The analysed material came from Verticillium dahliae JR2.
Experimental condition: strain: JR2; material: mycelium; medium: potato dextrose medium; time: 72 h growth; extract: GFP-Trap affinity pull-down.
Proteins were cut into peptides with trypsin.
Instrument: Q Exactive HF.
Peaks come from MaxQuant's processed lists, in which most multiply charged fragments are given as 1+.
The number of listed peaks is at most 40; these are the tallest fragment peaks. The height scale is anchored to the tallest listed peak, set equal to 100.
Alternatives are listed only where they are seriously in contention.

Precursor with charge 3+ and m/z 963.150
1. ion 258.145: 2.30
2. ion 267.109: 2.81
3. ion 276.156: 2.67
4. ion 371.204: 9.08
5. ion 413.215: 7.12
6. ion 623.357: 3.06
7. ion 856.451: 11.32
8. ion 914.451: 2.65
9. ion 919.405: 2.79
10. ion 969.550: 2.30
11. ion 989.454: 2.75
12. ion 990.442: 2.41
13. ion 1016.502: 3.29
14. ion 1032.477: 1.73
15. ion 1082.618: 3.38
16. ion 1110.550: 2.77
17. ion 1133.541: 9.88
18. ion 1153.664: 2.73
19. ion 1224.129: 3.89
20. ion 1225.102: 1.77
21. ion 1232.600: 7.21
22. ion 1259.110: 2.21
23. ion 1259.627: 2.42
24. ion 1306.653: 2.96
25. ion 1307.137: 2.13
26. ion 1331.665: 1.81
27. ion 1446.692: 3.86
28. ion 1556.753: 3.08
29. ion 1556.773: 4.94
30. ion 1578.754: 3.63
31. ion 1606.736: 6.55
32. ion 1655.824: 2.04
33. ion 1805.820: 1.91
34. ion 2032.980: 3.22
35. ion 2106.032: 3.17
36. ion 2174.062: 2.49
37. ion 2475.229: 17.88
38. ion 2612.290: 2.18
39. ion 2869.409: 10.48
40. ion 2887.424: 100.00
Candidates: no peptide assigned
Precursor neutral mass: 2886.428 Da